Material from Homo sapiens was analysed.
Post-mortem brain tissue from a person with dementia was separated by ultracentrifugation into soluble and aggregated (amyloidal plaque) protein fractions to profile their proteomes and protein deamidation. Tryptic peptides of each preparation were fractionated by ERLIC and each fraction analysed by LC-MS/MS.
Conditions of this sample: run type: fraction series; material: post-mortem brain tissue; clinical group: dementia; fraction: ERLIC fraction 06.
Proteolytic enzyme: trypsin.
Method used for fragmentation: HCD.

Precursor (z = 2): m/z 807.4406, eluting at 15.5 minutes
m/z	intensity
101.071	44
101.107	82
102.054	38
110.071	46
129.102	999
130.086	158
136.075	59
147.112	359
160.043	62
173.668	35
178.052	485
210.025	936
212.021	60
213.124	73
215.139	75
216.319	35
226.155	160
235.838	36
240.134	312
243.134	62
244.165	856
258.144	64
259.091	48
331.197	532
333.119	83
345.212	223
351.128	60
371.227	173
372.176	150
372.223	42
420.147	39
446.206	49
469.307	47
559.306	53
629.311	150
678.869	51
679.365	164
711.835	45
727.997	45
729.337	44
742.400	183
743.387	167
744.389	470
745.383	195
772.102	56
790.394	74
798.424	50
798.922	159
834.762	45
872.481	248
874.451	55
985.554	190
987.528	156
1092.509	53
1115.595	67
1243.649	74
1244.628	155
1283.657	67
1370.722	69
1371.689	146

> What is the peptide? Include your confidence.
KQ(deam)IEELKGQEVSPK (confidence 99%)

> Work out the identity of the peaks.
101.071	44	imm. Q
101.107	82	a1
102.054	38	imm. E
110.071	46	?
129.102	999	y1-H2O
130.086	158	y1-NH3
136.075	59	?
147.112	359	y1
160.043	62	?
173.668	35	?
178.052	485	?
210.025	936	?
212.021	60	?
213.124	73	?
215.139	75	internal Q(deam)I-CO
216.319	35	?
226.155	160	y2-H2O
235.838	36	?
240.134	312	b2-H2O
243.134	62	internal Q(deam)I
244.165	856	y2
258.144	64	b2
259.091	48	internal EE
331.197	532	y3
333.119	83	?
345.212	223	?
351.128	60	?
371.227	173	b3
372.176	150	internal Q(deam)IE
372.223	42	?
420.147	39	?
446.206	49	?
469.307	47	?
559.306	53	y5
629.311	150	b5
678.869	51	y12++
679.365	164	?
711.835	45	?
727.997	45	?
729.337	44	?
742.400	183	b6
743.387	167	y13++
744.389	470	y7
745.383	195	?
772.102	56	?
790.394	74	?
798.424	50	precursor-H2O++
798.922	159	precursor-NH3++
834.762	45	?
872.481	248	y8
874.451	55	?
985.554	190	y9
987.528	156	?
1092.509	53	?
1115.595	67	?
1243.649	74	y11
1244.628	155	?
1283.657	67	?
1370.722	69	b12
1371.689	146	?